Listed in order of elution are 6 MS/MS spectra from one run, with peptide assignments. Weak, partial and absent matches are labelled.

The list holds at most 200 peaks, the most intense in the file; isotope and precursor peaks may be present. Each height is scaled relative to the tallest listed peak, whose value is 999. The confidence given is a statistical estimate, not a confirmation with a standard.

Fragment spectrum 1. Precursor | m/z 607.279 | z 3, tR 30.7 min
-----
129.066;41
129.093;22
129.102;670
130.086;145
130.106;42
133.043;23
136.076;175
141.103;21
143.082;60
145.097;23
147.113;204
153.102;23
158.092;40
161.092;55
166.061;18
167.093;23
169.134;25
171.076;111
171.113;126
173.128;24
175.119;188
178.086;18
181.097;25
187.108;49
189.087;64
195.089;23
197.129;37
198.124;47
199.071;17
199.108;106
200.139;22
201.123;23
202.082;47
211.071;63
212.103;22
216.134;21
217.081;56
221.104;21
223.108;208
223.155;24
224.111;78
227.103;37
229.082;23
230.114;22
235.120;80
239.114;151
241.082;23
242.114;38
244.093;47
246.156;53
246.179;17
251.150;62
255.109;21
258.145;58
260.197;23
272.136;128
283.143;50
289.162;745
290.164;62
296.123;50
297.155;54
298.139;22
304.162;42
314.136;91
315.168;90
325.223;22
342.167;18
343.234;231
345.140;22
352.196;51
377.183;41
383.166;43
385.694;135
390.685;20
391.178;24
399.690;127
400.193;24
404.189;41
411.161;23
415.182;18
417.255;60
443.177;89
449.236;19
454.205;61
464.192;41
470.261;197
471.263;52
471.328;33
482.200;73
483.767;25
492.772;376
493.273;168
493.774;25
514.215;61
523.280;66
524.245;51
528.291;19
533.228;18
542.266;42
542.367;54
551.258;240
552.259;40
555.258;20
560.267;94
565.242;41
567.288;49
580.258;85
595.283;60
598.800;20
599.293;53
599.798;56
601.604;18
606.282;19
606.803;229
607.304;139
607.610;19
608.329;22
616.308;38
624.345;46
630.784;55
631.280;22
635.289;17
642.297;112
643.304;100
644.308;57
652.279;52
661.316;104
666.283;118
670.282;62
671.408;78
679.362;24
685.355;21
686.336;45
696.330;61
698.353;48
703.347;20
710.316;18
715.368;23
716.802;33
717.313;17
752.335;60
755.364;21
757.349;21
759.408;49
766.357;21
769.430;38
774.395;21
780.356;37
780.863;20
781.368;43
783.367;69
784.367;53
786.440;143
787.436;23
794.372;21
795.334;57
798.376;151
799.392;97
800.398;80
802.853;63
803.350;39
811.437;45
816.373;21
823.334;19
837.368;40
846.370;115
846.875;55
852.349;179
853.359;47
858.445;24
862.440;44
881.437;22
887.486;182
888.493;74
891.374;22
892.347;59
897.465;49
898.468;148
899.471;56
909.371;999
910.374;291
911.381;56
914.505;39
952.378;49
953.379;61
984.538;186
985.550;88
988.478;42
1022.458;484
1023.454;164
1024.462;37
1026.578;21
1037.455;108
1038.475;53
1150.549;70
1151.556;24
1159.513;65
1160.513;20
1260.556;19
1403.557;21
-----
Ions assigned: y1 +R 175.119 | y2 +N 289.162 | y3 +D 404.189 | y4 +F 551.258 | y5 +D 666.283 | y6 +E 795.334 | y7 +G 852.349 | y8 +G 909.371 | y9 +L 1022.458 | y10 +H 1159.513 | y10²⁺ 580.258 | y11 +T 1260.556 | y11²⁺ 630.784 | y13²⁺ +GD 716.802 | y15²⁺ +TA 802.853 | y16²⁺ +S 846.370 | b2 +KS 216.134 | b6 560.267 | b7 +T 661.316 | b8 +H 798.376 | b8²⁺ 399.690 | b13²⁺ 635.289 | y1-NH3 158.092 | y2-NH3 272.136 | y8-NH3 892.347 | y16-H2O²⁺ 837.368 | b2-H2O 198.124 | b2-NH3 199.108 | b8-H2O²⁺ 390.685 | b8-NH3²⁺ 391.178 | precursor-NH3³⁺ 601.604 | int(TAG-H2O) 212.103 | int(TAG) 230.114 | int(AGD) 244.093 | int(TAGD) 345.140 | int(THL) 352.196 | int(GDTH) 411.161 | y2 M+1 290.164 | b8²⁺ M+1 400.193 | y4 M+1 552.259 | y15²⁺ M+1 803.350 | y16²⁺ M+1 846.875 | y7 M+1 853.359 | y8 M+1 910.374 | y8 M+2 911.381 | y9 M+1 1023.454 | y9 M+2 1024.462 | y10 M+1 1160.513
Shortlist:
- KSTAGDTHLGGEDFDNR, 99%

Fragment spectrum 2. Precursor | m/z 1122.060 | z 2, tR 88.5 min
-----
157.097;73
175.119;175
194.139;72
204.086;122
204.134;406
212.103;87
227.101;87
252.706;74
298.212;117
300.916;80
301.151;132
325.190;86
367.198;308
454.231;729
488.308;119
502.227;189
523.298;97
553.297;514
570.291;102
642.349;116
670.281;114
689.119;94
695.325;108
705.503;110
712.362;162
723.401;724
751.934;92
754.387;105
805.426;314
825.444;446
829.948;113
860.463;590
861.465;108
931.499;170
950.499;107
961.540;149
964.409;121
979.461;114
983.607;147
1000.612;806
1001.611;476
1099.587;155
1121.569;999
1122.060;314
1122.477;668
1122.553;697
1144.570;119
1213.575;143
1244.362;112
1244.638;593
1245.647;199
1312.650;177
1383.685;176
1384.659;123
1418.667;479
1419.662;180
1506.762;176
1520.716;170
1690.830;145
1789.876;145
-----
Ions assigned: y2 +GK 204.134 | y3 +Y 367.198 | y4 +S 454.231 | y5 +V 553.297 | y7 +GI 723.401 | y8 +H 860.463 | y9 +A 931.499 | y13 1418.667 | b3 +KGD 301.151 | b6 +SGG 502.227 | b8 +PL 712.362 | b9 +L 825.444 | b12 +C[Carbamidomethyl]NN 1213.575 | b13 +V 1312.650 | b14 +A 1383.685 | b15 +H 1520.716 | b17 +GI 1690.830 | b18 +V 1789.876 | b8-NH3 695.325 | precursor²⁺ 1122.060 | int(GGP) 212.103 | int(GGPL) 325.190 | y8 M+1 861.465 | precursor²⁺ M+1 1122.553 | y13 M+1 1419.662
Shortlist:
- KGDSGGPLLC[Carbamidomethyl]NNVAHGIVSYGK, 90%

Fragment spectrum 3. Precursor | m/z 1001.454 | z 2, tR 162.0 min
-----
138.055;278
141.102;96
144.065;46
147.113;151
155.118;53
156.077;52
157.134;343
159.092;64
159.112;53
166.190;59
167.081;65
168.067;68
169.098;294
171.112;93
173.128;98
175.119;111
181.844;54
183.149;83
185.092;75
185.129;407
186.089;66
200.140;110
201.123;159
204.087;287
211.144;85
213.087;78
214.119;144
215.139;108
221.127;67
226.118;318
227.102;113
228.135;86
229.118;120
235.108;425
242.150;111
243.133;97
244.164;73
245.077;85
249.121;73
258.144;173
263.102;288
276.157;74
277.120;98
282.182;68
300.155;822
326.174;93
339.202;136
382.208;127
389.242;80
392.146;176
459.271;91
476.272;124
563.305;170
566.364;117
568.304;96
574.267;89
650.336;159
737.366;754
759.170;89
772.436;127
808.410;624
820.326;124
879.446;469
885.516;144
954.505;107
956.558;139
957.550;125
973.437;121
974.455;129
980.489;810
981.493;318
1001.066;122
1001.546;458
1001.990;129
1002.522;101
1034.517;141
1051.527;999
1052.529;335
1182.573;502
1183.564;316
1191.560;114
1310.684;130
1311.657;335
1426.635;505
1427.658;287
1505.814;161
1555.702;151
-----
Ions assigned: y1 +K 147.113 | y2 +E 276.157 | y3 +L 389.242 | y4 +S 476.272 | y5 +S 563.305 | y6 +S 650.336 | y7 +S 737.366 | y8 +A 808.410 | y9 +A 879.446 | y10 +T 980.489 | y11 +A 1051.527 | y12 +M 1182.573 | y14 +N[Deamidated]E 1426.635 | y15 +E 1555.702 | b2 +AL 185.129 | b3 +D 300.155 | b7 820.326 | y2-H2O 258.144 | y11-NH3 1034.517 | a2 157.134 | int(SL-CO) 173.128 | int(SL) 201.123 | int(LE-CO) 215.139 | int(LD) 229.118 | int(DF-CO) 235.108 | int(LE) 243.133 | int(EN[Deamidated]) 245.077 | int(FE-CO) 249.121 | int(DF) 263.102 | int(FE) 277.120 | int(DFE) 392.146 | y10 M+1 981.493 | y11 M+1 1052.529
Shortlist:
- ALDFEN[Deamidated]EMATAASSSSLEK, 99%

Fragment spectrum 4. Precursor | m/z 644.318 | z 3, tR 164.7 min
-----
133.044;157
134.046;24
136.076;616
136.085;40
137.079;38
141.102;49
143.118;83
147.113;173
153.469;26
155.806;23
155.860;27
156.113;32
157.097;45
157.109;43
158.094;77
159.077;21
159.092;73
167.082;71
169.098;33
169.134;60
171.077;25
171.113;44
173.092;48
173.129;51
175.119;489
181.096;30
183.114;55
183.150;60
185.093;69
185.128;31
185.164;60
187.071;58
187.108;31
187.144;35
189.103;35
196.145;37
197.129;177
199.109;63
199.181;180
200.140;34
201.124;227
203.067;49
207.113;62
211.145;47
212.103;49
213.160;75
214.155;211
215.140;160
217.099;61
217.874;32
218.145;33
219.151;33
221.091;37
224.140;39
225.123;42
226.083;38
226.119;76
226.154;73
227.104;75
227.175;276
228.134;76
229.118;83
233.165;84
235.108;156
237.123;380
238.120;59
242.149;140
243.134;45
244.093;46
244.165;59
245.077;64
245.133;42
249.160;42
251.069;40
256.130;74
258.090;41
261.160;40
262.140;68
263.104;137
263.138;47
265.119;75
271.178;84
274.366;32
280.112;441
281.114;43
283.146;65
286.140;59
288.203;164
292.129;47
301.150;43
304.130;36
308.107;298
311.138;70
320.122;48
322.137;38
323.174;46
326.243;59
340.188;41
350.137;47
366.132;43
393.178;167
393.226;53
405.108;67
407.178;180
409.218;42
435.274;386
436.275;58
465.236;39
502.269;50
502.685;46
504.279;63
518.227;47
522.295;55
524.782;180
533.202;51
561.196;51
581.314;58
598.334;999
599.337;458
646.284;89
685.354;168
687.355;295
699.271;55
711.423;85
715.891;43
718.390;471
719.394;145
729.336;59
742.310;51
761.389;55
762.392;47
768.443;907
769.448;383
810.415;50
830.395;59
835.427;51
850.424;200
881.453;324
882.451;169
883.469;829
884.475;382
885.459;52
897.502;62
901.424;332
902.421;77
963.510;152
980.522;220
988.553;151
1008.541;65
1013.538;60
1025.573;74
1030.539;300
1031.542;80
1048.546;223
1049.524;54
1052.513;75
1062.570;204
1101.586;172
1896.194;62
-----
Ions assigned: y1 +R 175.119 | y2 +L 288.203 | y3 +F 435.274 | y4 +Y 598.334 | y5 +L 711.423 | y6 +G 768.443 | y7 +D 883.469 | y8 +F 1030.539 | y9 +A 1101.586 | b5 646.284 | b8 +PSA 901.424 | y1-H2O 157.109 | y1-NH3 158.094 | y2-NH3 271.178 | y4-NH3 581.314 | b3-NH3 340.188 | b7-NH3²⁺ 407.178 | int(PSA-H2O) 238.120 | int(PSA) 256.130 | int(DGL) 286.140 | int(DEC[Carbamidomethyl]) 405.108 | int(PSAFD) 518.227 | int(KDEC[Carbamidomethyl]) 533.202 | C(cam) immonium 133.044 | Y immonium 136.076 | C(cam) immonium M+1 134.046 | Y immonium M+1 137.079 | y3 M+1 436.275 | y4 M+1 599.337 | y6 M+1 769.448 | y7 M+1 884.475 | b8 M+1 902.421 | y8 M+1 1031.542
Shortlist:
- IKDEC[Carbamidomethyl]PSAFDGLYFLR, 99%

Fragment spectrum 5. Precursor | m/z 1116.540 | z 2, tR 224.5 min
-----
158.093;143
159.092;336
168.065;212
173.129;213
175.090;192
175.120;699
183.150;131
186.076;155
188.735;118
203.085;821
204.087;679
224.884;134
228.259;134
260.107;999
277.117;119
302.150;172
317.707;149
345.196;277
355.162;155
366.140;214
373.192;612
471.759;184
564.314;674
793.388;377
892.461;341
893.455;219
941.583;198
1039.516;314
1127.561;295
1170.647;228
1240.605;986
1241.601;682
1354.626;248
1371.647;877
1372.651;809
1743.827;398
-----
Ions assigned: y1 +R 175.120 | y4 +IFE 564.314 | y6 +ND 793.388 | y7 +V 892.461 | y8 +F 1039.516 | y10 +NS 1240.605 | y11 +M 1371.647 | y1-NH3 158.093 | y11-NH3 1354.626 | y10 M+1 1241.601 | y11 M+1 1372.651
Shortlist:
- GISSKAM[Oxidation]GIMNSFVNDIFER, 90%

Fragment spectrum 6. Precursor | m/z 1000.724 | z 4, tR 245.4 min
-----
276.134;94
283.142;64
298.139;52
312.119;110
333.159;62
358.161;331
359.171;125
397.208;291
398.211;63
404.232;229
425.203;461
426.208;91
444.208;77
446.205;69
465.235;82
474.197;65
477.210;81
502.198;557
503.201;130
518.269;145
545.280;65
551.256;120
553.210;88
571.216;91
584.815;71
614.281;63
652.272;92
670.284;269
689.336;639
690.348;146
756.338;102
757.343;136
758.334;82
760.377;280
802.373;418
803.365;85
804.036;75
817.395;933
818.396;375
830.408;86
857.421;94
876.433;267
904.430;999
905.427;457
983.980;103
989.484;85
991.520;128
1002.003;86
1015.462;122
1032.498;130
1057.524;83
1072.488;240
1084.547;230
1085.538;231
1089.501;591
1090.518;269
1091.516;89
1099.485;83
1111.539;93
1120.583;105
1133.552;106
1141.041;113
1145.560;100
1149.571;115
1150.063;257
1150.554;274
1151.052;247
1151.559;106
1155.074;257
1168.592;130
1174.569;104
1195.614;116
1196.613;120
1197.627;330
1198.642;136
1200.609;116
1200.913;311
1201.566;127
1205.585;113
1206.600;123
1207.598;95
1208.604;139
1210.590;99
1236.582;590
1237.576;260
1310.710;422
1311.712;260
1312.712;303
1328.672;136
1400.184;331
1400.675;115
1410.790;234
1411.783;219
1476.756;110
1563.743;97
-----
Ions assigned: y3 +WAK 404.232 | y4 +N 518.269 | y6 +GN 689.336 | y7 +A 760.377 | y8 +G 817.395 | y9 +S 904.430 | y10 +Q 1032.498 | y11 +G 1089.501 | y12 +F 1236.582 | y26²⁺ 1400.184 | b3 +DLE 358.161 | b11 1201.566 | y9-NH3²⁺ 444.208 | y10-NH3 1015.462 | y11-NH3 1072.488 | y21-H2O²⁺ 1168.592 | int(FGQ) 333.159 | int(GPFG) 359.171 | int(LEPG) 397.208 | int(PGTMD) 502.198 | int(LEPG) M+1 398.211 | int(PGTMD) M+1 503.201 | y8 M+1 818.396 | y9 M+1 905.427 | y12 M+1 1237.576 | y26²⁺ M+1 1400.675
Shortlist:
- DLEPGTMDSVRSGPFGQIFRPDN[Deamidated]FVFGQSGAGNNWAK, 35%
- DLEPGTMDSVRSGPFGQIFRPDNFVFGQSGAGNNWAK at M+1, 35%
- DLEPGTMDSVRSGPFGQ[Deamidated]IFRPDNFVFGQSGAGNNWAK, 20%

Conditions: Derived from Homo sapiens. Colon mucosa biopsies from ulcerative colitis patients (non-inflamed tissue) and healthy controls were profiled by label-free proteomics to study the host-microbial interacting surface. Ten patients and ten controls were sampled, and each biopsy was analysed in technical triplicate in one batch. Sample details: material: colon mucosa biopsy (sigmoid); clinical group: ulcerative colitis (non-inflamed tissue); method: nanoLC C18, Q Exactive Plus, positive DDA, label-free. Fragmentation used: HCD.